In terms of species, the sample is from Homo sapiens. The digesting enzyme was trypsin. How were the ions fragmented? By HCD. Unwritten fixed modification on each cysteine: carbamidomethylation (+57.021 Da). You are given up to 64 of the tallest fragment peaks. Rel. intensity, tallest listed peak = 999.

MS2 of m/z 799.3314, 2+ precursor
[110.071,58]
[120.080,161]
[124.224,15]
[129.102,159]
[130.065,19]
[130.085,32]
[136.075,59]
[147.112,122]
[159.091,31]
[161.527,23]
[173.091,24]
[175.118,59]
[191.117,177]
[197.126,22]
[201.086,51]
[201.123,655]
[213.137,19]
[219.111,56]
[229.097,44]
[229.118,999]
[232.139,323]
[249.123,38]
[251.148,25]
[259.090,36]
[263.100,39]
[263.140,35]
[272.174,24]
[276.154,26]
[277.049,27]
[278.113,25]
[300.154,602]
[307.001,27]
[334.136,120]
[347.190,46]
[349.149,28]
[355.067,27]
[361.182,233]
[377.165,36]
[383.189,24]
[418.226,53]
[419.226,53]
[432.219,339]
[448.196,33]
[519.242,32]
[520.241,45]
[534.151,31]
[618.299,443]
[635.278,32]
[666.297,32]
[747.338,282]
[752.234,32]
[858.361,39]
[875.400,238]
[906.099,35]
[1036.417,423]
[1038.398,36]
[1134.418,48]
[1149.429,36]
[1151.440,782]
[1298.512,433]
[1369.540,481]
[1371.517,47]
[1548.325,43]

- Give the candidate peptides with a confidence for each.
  VEAFDCQ(+0.98)EWAEGR, 99%

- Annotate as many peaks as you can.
  y1 at 175.118, y2 at 232.139, y3 at 361.182, y4 at 432.219, y5 at 618.299, y6 at 747.338, y8 at 1036.417, y9 at 1151.440, y10 at 1298.512, y11 at 1369.540, b2 at 229.118, b3 at 300.154, y9-NH3 at 1134.418, a2 at 201.123, internal EA-CO at 173.091, internal AF-CO at 191.117, internal EA at 201.086, internal AF at 219.111, internal Q(+0.98)E at 259.090, internal FD at 263.100, internal AFD at 334.136, internal DCQ(+0.98)E at 534.151, F immonium at 120.080, W immonium at 159.091

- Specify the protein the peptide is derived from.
  Acetyl-coenzyme A thioesterase (ACOT12, Q8WYK0), residues 265 to 277.

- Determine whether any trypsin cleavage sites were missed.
  No site was missed.

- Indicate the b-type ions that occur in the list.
  b2 and b3.

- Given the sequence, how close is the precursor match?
  That is an error of -2.0 ppm, since the calculated m/z is 799.3330.